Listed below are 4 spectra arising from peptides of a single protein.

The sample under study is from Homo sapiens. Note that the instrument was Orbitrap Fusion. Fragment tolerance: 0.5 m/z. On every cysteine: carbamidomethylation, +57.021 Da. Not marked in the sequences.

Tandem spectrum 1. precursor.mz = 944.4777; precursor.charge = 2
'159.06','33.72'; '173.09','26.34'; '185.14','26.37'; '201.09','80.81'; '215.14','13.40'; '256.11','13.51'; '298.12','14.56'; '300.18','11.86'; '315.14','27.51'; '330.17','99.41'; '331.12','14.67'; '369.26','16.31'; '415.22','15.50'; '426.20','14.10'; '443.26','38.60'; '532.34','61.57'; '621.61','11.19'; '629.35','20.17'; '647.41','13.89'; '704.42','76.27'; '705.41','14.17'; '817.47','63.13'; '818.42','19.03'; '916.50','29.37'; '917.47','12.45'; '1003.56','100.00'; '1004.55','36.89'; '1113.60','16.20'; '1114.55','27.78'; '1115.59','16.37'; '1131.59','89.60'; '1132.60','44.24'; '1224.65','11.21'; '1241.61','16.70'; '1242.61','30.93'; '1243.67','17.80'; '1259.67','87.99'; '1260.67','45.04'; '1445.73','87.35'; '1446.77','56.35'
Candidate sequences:
- AEEIWQQSVIGDYLAR(+10) (99%)
Fragment assignments:
ion	m/z
immonium W	159.06
a2	173.09
y1	185.14
b2	201.09
y2	256.11
b3	330.17
y3	369.26
a4	415.22
b4-NH3	426.20
b4	443.26
y4	532.34
b5	629.35
y5	647.41
y6	704.42
y6 iso1	705.41
y7	817.47
y7 iso1	818.42
y8	916.50
y8 iso1	917.47
y9	1003.56
y9 iso1	1004.55
y10-H2O	1113.60
y10-NH3	1114.55
y10-NH3 iso1	1115.59
y10	1131.59
y10 iso1	1132.60
b11-NH3	1224.65
b11	1241.61
y11-NH3	1242.61
y11-NH3 iso1	1243.67
y11	1259.67
y11 iso1	1260.67
y12	1445.73
y12 iso1	1446.77

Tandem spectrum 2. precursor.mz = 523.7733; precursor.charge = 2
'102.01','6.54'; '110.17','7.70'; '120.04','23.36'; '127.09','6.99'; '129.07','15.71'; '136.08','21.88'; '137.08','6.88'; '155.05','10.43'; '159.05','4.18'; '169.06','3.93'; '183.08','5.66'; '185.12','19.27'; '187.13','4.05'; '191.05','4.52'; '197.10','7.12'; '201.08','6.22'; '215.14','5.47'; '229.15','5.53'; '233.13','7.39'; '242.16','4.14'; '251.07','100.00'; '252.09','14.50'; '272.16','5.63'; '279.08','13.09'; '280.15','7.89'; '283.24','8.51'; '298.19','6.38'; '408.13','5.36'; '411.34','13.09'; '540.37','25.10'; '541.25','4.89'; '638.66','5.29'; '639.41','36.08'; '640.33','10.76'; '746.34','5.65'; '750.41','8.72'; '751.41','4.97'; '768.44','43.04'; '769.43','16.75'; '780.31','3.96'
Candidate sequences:
- DYEVELLR(+10) (99%)
Fragment assignments:
ion	m/z
immonium Y	136.08
y1	185.12
a2	251.07
b2	279.08
y2	298.19
b3	408.13
y3	411.34
y4	540.37
y4 iso1	541.25
y5	639.41
y5 iso1	640.33
y6-H2O	750.41
y6	768.44
y6 iso1	769.43

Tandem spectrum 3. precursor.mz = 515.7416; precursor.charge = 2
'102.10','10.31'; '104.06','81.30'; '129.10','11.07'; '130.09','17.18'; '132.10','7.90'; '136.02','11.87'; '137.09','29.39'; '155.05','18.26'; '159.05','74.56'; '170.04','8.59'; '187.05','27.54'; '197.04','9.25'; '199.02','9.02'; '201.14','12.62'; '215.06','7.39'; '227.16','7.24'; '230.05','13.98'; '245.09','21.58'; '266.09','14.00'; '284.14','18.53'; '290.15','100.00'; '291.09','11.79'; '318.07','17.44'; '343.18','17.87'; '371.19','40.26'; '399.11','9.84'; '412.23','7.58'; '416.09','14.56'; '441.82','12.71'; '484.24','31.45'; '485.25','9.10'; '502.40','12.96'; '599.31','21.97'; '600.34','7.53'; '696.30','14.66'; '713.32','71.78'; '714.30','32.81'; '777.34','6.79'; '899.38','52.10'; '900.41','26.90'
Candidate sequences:
- MWNDLSEK(+8) (99%)
Fragment assignments:
ion	m/z
y1-H2O	137.09
y1	155.05
immonium W	159.05
y2-H2O	266.09
y2	284.14
a2	290.15
b2	318.07
y3	371.19
y4	484.24
y4 iso1	485.25
y5	599.31
y5 iso1	600.34
y6-NH3	696.30
y6	713.32
y6 iso1	714.30
y7	899.38
y7 iso1	900.41

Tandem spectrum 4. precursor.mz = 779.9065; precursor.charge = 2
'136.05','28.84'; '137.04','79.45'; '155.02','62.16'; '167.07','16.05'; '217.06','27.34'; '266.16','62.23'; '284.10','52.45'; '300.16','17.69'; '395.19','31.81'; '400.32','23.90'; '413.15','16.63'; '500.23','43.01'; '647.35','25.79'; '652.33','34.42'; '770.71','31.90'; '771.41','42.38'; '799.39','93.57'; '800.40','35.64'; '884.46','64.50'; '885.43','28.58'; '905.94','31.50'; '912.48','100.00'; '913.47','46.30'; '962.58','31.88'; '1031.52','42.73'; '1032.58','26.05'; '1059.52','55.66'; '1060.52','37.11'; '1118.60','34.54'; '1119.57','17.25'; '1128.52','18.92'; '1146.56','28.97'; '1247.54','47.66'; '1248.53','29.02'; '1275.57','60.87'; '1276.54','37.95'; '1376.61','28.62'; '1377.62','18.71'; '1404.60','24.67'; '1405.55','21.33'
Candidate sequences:
- R(+10)PVSAMFIFSEEK(+8) (99%)
Fragment assignments:
ion	m/z
y1-H2O	137.04
y1	155.02
y2-H2O	266.16
y2	284.10
y3-H2O	395.19
b7 2+	400.32
y3	413.15
y4	500.23
y5	647.35
b6	652.33
p-H2O 2+	770.71
b7	799.39
b7 iso1	800.40
b8	912.48
b8 iso1	913.47
b9	1059.52
b9 iso1	1060.52
b10-H2O	1128.52
b10	1146.56
b11	1275.57
b11 iso1	1276.54
a12	1376.61
b12	1404.60
b12 iso1	1405.55

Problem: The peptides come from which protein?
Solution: Nucleolar transcription factor 1 (UBTF, P17480).

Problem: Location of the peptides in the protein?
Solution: DYEVELLR (353-360), RPVSAMFIFSEEK (409-421), MWNDLSEK (444-451), AEEIWQQSVIGDYLAR (488-503).

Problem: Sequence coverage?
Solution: In residues: 45 of 764, or 6%.